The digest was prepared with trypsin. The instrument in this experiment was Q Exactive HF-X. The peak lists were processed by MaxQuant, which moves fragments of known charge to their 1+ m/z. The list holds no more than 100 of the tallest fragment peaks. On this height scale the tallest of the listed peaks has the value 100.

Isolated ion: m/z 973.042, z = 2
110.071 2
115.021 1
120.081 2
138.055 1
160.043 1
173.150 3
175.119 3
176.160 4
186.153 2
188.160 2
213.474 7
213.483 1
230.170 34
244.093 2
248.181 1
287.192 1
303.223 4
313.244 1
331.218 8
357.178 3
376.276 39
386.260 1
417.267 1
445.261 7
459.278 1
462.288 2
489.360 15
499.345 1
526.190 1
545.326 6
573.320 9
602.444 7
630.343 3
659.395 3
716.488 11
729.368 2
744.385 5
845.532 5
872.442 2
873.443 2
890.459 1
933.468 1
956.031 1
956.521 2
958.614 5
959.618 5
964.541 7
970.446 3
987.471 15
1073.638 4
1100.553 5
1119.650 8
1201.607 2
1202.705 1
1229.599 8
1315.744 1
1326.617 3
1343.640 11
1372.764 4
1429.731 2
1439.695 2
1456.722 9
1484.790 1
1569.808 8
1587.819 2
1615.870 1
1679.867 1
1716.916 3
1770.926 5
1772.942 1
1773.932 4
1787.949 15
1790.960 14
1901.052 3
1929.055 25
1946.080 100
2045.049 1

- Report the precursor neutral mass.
  By the relation M = (m/z − 1.00728) × 2, M is 1944.069 Da.

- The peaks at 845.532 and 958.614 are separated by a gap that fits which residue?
  Peak-to-peak difference 113.082; matches leucine or isoleucine (L/I), residue mass 113.084.

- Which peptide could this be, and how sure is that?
  1. (tmt)-TNQGNQDLENLIK(tmt) - high, 99%

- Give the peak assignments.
  376.276 = y(1), 230.170 = intact tag, 987.471 = b(7), 489.360 = y(2), 716.488 = y(4), 1343.640 = b(10), 1456.722 = b(11), 573.320 = b(3), 331.218 = b(1), 1229.599 = b(9), 1569.808 = b(12), 602.444 = y(3), 445.261 = b(2), 545.326 = a(3), 744.385 = b(5), 959.618 = y(6) iso1, 845.532 = y(5), 958.614 = y(6), 1100.553 = b(8), 1372.764 = y(10), 1073.638 = y(7), 303.223 = a(1), 970.446 = b(7)-17, 630.343 = b(4), 1326.617 = b(10)-17, 357.178 = int(QDL), 873.443 = b(6) iso1, 872.442 = b(6), 1201.607 = a(9), 1439.695 = b(11)-17, 244.093 = int(QD), 1315.744 = y(9), 417.267 = a(2)

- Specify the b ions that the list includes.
  b1, b2, b3, b4, b5, b6, b7, b8, b9, b10, b11 and b12.